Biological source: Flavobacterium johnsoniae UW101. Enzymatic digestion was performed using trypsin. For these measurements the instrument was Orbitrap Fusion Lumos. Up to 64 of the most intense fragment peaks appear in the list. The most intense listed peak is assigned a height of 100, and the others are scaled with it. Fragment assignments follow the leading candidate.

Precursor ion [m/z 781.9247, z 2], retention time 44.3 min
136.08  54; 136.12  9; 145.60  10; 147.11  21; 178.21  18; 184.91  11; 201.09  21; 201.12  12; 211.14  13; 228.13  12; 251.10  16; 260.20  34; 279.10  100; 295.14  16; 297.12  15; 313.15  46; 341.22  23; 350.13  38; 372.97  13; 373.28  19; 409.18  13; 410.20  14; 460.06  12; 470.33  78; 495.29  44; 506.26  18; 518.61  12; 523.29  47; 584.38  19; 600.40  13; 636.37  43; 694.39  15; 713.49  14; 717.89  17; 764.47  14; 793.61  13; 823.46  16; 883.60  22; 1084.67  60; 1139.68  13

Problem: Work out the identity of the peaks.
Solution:
147.11	y1
260.20	y2
373.28	y3
600.40	y5
713.49	y6
883.60	y8
1084.67	y11
279.10	b2
350.13	b3
251.10	a2
341.22	internal IIN
136.08	imm(Y)

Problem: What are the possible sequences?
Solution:
#1 YDAEGGSGIINIILK | 99%

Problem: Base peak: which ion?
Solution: The signal at m/z 279.10 is annotated b2: the first 2 residues (YD), charge 1+.

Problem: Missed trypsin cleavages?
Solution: None.

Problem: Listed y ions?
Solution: y1, y2, y3, y5, y6, y8 and y11.